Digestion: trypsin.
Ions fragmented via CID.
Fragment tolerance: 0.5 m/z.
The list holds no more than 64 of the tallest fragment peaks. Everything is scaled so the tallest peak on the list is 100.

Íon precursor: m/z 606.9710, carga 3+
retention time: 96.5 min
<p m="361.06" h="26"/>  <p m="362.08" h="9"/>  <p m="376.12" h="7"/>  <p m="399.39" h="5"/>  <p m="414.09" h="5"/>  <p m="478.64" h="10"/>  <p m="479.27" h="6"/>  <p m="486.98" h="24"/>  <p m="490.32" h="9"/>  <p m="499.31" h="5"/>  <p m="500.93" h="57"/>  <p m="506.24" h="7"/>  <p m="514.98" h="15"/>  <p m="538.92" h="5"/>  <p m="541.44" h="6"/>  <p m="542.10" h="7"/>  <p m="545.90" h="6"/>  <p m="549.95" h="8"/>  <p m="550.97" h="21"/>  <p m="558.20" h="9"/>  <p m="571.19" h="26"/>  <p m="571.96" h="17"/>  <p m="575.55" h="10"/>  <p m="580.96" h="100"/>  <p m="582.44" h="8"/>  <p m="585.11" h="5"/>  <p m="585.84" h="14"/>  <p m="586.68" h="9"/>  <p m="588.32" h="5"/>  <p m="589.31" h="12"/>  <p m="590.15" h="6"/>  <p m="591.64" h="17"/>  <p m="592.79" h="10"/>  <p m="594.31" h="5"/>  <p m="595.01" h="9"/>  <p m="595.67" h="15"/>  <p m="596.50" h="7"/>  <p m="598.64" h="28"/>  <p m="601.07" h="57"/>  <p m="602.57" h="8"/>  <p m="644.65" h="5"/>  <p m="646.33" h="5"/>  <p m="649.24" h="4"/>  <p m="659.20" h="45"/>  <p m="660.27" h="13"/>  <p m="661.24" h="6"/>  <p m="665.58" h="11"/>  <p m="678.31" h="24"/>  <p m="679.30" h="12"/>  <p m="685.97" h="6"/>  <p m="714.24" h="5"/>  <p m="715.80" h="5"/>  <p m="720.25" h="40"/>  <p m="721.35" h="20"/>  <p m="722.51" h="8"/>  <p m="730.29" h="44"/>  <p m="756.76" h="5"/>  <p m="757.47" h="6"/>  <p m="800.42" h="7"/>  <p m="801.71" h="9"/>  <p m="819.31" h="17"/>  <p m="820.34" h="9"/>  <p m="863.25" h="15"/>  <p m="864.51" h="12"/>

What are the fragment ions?
580.96 → y9++
500.93 → b7++
659.20 → b4+
730.29 → b11++
720.25 → y5+
361.06 → y2+
721.35 → y5+ iso1
819.31 → y6+
863.25 → b6+
660.27 → b4+ iso1
478.64 → y7++
820.34 → y6+ iso1
362.08 → y2+ iso1

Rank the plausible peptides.
[TMT6plex]-NTVDFGHVTEEWR
Certainty: 0.98
Alternative assignments: none found